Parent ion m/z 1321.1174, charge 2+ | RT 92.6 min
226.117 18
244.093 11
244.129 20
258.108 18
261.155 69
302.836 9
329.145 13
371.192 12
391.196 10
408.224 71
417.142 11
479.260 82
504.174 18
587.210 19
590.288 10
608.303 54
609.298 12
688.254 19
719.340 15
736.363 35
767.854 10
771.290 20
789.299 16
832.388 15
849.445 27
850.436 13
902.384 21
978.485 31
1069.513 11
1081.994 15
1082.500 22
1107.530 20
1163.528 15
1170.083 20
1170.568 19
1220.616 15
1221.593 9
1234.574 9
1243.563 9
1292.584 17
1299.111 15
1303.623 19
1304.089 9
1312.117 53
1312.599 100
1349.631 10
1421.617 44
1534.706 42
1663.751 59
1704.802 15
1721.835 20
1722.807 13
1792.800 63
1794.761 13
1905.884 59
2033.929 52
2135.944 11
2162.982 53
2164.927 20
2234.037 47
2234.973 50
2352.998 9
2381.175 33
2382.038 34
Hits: {"[Acetyl]-MENSTTTISREELEELQEAFNK": "near certain, 99%"}
Elemental formula: C110H177N29O44S; Calculated mass: 2640.2225 Da; Precursor mass error: -0.8 ppm; Intensity explained: 79%; Bond coverage: 16 of 21; Protein's organism: Mus musculus; Precursor neutral mass: 2640.220 Da; Order taken from the database: T5-I8, S9-R10, N21-K22
Fragment matches: 261.155 y2, 408.224 y3, 479.260 y4, 608.303 y5, 736.363 y6, 849.445 y7, 978.485 y8, 1107.530 y9, 1220.616 y10, 1721.835 y14, 1170.083 y20^2, 1234.574 y21^2, 417.142 b3, 504.174 b4, 1163.528 b10, 1292.584 b11, 1421.617 b12, 1534.706 b13, 767.854 b13^2, 1663.751 b14, 832.388 b14^2, 1792.800 b15, 1905.884 b16, 2033.929 b17, 2162.982 b18, 1081.994 b18^2, 2234.037 b19, 244.129 y2-NH3, 391.196 y3-NH3, 590.288 y5-H2O, 719.340 y6-NH3, 1704.802 y14-NH3, 587.210 b5-H2O, 688.254 b6-H2O, 789.299 b7-H2O, 902.384 b8-H2O, 1312.117 prec-H2O^2, 1312.599 prec-NH3^2, 244.093 int EN, 258.108 int QE, 329.145 int QEA, 371.192 int ELQ, 1082.500 b18^2 isotope

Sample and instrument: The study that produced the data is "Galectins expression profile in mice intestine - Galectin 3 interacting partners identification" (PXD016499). Derived from Mus musculus. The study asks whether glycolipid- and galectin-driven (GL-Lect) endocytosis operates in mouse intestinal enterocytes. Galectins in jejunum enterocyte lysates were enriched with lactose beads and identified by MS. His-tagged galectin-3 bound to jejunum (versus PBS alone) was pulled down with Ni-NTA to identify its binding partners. Sample conditions: strain: C57BL/6; material: jejunum enterocytes. Digestion: trypsin. The spectra were recorded with HCD fragmentation.